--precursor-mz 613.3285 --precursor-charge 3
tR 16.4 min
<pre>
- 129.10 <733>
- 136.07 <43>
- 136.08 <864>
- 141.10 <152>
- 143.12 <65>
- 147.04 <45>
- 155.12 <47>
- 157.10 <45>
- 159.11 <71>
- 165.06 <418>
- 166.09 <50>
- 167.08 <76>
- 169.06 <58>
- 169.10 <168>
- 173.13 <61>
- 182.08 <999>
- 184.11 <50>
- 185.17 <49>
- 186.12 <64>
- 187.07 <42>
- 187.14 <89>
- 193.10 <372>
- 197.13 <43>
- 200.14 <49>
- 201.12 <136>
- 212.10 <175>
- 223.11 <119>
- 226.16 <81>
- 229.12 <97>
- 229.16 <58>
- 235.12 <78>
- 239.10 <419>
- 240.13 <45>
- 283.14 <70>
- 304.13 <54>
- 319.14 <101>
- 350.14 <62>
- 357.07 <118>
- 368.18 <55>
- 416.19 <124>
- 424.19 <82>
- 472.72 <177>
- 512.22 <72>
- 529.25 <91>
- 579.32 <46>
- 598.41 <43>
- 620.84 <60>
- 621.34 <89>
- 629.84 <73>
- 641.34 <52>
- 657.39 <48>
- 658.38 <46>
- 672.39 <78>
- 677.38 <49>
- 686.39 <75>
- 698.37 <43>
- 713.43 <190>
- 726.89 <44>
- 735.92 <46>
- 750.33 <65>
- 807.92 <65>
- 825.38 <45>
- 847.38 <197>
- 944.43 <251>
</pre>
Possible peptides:
#1 KRVTIDKDNSTIVEGY: 0.99
Modified residues: none
Molecular formula: C79H132N22O28
Monoisotopic mass: 1836.9581 Da
Error: +3.0 ppm
Matched intensity: 36%
Bonds covered: 8 of 15
Cleavage: one end was not made by the enzyme
Order taken from the database: K1-I5, K7-S10
Assigned peaks: y_1 (182.08) | y_2 (239.10) | b_5 (598.41) | b_6 (713.43) | b_10++ (579.32) | b_11++ (629.84) | b_12++ (686.39) | b_13++ (735.92) | y_3-H2O (350.14) | b_11-H2O++ (620.84) | b_11-NH3++ (621.34) | b_12-H2O++ (677.38) | Y immonium (136.08)

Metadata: Sample source (organism): Nitrospira moscoviensis. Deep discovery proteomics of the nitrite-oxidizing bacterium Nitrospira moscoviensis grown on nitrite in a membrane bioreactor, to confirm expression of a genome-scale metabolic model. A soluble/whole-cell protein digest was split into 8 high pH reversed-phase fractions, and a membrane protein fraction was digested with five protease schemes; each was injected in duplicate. Recorded for this sample: strain: M-1; genome: NZ_CP011801.1; material: cells; medium: NOB mineral salts medium with nitrite; setting: membrane bioreactor, steady state; extract: membrane protein fraction (DDM solubilised). Proteolysis: chymotrypsin. Instrument used: Q Exactive.